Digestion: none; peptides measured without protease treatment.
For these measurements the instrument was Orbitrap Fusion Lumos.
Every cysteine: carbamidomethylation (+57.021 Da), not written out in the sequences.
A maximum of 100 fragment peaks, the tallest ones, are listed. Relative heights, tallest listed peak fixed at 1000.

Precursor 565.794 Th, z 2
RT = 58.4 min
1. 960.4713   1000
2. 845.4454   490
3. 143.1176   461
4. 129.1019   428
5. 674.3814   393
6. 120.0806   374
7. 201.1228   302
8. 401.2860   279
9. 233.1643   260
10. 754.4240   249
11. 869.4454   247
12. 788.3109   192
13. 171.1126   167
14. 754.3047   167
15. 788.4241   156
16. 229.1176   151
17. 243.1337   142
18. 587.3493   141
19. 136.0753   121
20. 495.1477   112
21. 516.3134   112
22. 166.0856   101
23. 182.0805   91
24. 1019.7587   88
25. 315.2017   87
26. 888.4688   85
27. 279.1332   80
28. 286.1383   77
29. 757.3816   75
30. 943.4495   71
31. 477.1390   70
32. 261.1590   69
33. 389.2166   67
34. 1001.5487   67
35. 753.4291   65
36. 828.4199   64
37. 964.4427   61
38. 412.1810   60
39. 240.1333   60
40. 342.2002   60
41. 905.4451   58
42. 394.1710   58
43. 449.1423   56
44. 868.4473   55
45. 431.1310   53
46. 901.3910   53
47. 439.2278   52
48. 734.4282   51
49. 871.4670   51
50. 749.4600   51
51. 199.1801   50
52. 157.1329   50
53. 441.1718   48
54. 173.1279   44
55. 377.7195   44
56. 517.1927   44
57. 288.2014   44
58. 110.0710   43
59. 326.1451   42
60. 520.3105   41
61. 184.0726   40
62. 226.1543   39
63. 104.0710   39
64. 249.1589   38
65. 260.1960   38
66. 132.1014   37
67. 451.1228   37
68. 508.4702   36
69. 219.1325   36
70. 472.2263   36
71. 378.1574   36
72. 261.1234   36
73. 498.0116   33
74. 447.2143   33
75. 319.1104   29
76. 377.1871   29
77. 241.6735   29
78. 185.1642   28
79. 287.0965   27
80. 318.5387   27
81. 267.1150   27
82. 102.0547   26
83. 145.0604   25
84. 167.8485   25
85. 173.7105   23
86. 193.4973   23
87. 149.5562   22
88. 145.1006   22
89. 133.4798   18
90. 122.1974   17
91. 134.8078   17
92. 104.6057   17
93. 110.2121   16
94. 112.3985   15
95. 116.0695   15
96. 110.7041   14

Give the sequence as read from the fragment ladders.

The 2+ precursor at m/z 565.794 corresponds to a neutral mass of 1129.573 Da.

Beginning at water plus a proton (19.018), read the y ions from the C-terminus:
y1 132.1014: +113.0836 = L/I
y2 288.2014: +156.1000 = R
y3 401.2860: +113.0846 = L/I
y4 516.3134: +115.0274 = D
y5 587.3493: +71.0359 = A
y6 674.3814: +87.0321 = S
y7 788.4241: +114.0427 = N
y8 845.4454: +57.0213 = G
y9 960.4713: +115.0259 = D
Going from the last y ion to the whole peptide (MH+): 170.11 = a gap that may be A + V, or G + L/I (this step gives no order)

Here is the b series, read from the N-terminus and starting from a proton (1.007):
b2 171.1126: +170.1053 = a gap that may be A + V, or G + L/I (this step gives no order)
b3 286.1383: +115.0257 = D

So far the sequence reads <170.1053>DGNSADLRL, with masses in place of the unread parts. L is written for L/I.

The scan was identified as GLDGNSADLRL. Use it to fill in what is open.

GL weighs 170.106, for the gap of 170.1053.
Peptide mass: 1129.573 Da (calculated).

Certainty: confident
Peak labels: y1+ at 132.1014 | y2+ at 288.2014 | y3+ at 401.2860 | y4+ at 516.3134 | y5+ at 587.3493 | y6+ at 674.3814 | y7+ at 788.4241 | y8+ at 845.4454 | y9+ at 960.4713 | b2+ at 171.1126 | b3+ at 286.1383 | y8-NH3+ at 828.4199 | y9-NH3+ at 943.4495 | y9-NH3++ at 472.2263 | a2+ at 143.1176 | int. DGN at 287.0965